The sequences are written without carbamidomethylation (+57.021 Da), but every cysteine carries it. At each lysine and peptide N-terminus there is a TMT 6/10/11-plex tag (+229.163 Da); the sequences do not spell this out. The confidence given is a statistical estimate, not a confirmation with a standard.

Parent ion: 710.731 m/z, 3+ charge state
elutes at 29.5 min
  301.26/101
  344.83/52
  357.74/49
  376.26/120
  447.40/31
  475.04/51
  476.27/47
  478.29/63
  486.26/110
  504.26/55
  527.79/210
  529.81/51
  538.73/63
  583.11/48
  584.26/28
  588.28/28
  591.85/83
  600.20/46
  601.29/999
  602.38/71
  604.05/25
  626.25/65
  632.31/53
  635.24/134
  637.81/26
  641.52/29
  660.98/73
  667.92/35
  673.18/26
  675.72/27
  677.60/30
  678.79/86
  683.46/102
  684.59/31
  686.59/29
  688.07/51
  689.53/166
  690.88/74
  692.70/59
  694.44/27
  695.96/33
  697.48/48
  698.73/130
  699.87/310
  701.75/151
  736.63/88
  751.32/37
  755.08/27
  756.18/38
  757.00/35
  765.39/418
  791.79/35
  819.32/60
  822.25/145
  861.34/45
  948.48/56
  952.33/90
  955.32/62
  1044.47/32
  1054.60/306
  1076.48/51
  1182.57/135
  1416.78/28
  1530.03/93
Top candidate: QQPQPFVQSM[Oxidation]LPQK
Estimated confidence: 99%
Monoisotopic mass: 2129.1709 Da | Share of listed intensity explained: 64% | Bonds covered: 9 of 13 | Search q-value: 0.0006 | Protein match: Hydroxysteroid dehydrogenase-like protein 2 (Hsdl2, Q2TPA8) | Position in protein: 363-376 | Species: Mus musculus
What each peak is: y3 = 601.29 | b11^2 = 765.39 | b10-H2O^2 = 699.87 | b7 = 1054.60 | b7^2 = 527.79 | y10-H2O^2 or y10-NH3^2 = 701.75 | b8 = 1182.57 | b9^2 = 635.24 | y1 = 376.26 | b2 = 486.26 | a4 = 683.46 | y3^2 = 301.26 | b8^2 = 591.85 | y3 isotope = 602.38 | y7^2 = 538.73 | y6 = 948.48 | y2 = 504.26 | y7-H2O^2 = 529.81 | y7 = 1076.48 | y4^2 = 357.74 | y4-NH3 = 697.48 | y5 = 861.34 | y8^2 = 588.28 | b10 = 1416.78 | b4-NH3 = 694.44

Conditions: The sample was taken from Mus musculus. Experimental condition: material: liver; strain: Collaborative Cross inbred strains (mixed); mixed: 10 Collaborative Cross mice of both sexes plus pooled reference channel. Proteins were digested with trypsin. Mass spectrometer Orbitrap Fusion Lumos, fragmentation CID. Fragment masses are of low resolution, good to about 0.5 m/z.